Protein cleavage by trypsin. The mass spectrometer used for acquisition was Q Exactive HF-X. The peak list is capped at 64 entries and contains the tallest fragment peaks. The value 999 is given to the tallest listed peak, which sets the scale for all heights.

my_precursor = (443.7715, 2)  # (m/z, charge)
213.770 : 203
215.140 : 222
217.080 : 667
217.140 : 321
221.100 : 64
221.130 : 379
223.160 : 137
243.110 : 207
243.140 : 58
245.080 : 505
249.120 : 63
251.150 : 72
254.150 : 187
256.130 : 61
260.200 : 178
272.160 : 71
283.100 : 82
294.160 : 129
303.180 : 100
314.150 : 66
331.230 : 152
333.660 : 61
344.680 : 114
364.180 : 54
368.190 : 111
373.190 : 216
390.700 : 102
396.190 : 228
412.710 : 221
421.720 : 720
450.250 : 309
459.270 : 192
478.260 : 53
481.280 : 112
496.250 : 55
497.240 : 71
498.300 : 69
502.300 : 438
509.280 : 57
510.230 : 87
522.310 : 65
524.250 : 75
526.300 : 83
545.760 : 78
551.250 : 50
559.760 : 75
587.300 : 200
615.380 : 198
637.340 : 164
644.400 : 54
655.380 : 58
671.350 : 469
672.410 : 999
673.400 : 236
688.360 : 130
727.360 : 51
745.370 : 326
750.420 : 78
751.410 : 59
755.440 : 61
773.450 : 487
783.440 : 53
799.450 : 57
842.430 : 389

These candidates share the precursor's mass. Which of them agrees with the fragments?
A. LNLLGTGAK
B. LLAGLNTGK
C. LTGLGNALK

(C)
Looking at matched b and y ions, we get 1 for A, 1 for B and 8 for C.

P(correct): 0.99
Labelled peaks: 672.410 y7+; 773.450 y8+; 502.300 y5+; 215.140 b2+; 243.110 int. GNA; 615.380 y6+; 254.150 b3-H2O+; 260.200 y2+; 331.230 y3+; 272.160 b3+; 755.440 y8-H2O+; 243.140 y5-NH3++; 655.380 y7-NH3+